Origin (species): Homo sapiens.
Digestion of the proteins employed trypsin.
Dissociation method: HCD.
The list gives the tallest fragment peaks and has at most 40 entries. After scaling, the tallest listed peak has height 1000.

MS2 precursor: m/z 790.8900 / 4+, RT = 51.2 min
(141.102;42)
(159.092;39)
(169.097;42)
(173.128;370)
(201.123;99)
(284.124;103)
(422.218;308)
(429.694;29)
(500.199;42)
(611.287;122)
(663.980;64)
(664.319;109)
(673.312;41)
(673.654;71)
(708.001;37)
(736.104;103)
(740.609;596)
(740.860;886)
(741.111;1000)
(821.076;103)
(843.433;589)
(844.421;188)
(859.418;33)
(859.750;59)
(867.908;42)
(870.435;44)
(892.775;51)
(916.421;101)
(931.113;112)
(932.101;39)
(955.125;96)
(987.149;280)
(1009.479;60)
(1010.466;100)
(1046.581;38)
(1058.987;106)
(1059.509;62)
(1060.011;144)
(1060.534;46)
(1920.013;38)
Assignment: SLPADTDGWVHLQFHAGQAWVPEKQEGR selected as M+1
Probability: 0.55
Neutral mass: 3159.531 Da (M+1 peak)
Fragment matches: 159.092 (imm. W) | 173.128 (a2+) | 201.123 (b2+) | 284.124 (internal-PAD) | 422.218 (y7++) | 500.199 (internal-PADTD) | 740.609 (y26++++) | 740.860 (y26++++ isotope) | 741.111 (y26++++ 2nd isotope) | 843.433 (y7+) | 870.435 (y15++) | 892.775 (y23+++) | 931.113 (y24+++) | 987.149 (y26+++)